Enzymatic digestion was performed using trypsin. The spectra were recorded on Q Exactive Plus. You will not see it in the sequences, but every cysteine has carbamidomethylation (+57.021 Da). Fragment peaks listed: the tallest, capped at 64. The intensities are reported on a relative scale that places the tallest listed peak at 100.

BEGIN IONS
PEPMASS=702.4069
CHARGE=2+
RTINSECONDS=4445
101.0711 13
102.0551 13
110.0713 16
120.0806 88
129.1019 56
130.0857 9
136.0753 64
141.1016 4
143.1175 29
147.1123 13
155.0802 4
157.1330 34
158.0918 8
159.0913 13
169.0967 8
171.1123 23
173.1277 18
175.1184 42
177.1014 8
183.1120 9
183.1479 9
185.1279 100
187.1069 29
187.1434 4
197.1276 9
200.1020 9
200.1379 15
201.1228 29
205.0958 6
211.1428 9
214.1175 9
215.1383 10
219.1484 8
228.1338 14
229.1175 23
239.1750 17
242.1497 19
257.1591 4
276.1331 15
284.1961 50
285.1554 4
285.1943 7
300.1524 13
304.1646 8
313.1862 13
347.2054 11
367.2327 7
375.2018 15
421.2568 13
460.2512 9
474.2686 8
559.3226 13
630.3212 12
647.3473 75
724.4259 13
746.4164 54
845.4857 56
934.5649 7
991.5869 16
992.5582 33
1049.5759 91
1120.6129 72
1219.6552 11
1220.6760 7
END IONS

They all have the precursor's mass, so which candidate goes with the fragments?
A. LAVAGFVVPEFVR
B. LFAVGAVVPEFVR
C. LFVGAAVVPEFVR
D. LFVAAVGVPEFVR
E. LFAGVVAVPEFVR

Answer: A
Totals of matched b and y ions: 11 for A, 6 for B, 6 for C, 4 for D and 4 for E.

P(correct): 99%
Fragment assignments:
y1 +R: 175.1184
y3 +FV: 421.2568
y5 +PE: 647.3473
y6 +V: 746.4164
y7 +V: 845.4857
y8 +F: 992.5582
y9 +G: 1049.5759
y10 +A: 1120.6129
b2 +LA: 185.1279
b3 +V: 284.1961
b6 +AGF: 559.3226
y1-17: 158.0918
y2-17: 257.1591
y5-17: 630.3212
a2: 157.1330
int. AV-28: 143.1175
int. AV: 171.1123
int. GF-28: 177.1014
int. VP: 197.1276
int. GF: 205.0958
int. VAG: 228.1338
int. AVA: 242.1497
int. AGF: 276.1331
int. GFV: 304.1646
int. VAGF: 375.2018
immonium E: 102.0551
immonium F: 120.0806